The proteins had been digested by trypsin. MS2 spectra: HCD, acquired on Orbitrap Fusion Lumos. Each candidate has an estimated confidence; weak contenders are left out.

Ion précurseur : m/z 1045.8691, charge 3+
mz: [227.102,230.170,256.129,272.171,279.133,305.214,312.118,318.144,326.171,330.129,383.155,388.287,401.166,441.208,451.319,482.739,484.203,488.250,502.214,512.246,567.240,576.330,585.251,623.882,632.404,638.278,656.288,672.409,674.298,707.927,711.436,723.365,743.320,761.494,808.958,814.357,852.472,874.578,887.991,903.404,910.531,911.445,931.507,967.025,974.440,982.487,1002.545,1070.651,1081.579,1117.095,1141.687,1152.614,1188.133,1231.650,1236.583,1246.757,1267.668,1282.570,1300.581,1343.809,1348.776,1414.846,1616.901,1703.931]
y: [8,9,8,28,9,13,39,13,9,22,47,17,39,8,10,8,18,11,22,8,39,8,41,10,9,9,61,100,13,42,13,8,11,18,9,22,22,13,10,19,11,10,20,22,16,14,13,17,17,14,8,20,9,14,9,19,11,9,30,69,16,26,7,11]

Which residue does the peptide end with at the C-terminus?
The residue is arginine (R).

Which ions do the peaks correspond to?
y2+ +PR (272.171), y4+ +GK[TMTpro] (761.494), y5+ +L (874.578), y8+ +PFQ (1246.757), y8++ (623.882), y9+ +P (1343.809), y9++ (672.409), y10+ +A (1414.846), y10++ (707.927), y12+ +SD (1616.901), y12++ (808.958), y13+ +S (1703.931), y13++ (852.472), y14++ +A (887.991), y15++ +S (931.507), y16++ +A (967.025), y17++ +A (1002.545), y19++ +AS (1081.579), y20++ +A (1117.095), y21++ +A (1152.614), y22++ +A (1188.133), y23++ +S (1231.650), b3+ +[Acetyl]-ADT (330.129), b4+ +A (401.166), b5+ +T (502.214), b7+ +TA (674.298), b10+ +SAA (903.404), b11+ +A (974.440), b3-H2O+ (312.118), b4-H2O+ (383.155), b5-H2O+ (484.203), b6-H2O+ (585.251), b7-H2O+ (656.288), b8-H2O+ (743.320), b9-H2O+ (814.357), intact tag (305.214)

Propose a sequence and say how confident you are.
[Acetyl]-ADTATTASAAAASAASASSDAPPFQLGK[TMTpro]PR 99%

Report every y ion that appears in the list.
y2, y4, y5, y8, y9, y10, y12, y13, y14, y15, y16, y17, y19, y20, y21, y22 and y23.

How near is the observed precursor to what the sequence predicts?
Error +1.6 ppm vs. calculated m/z 1045.8674.

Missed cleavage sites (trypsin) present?
Zero missed sites.

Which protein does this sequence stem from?
Sideroflexin-5 (SFXN5, Q8TD22), residues 2 to 31.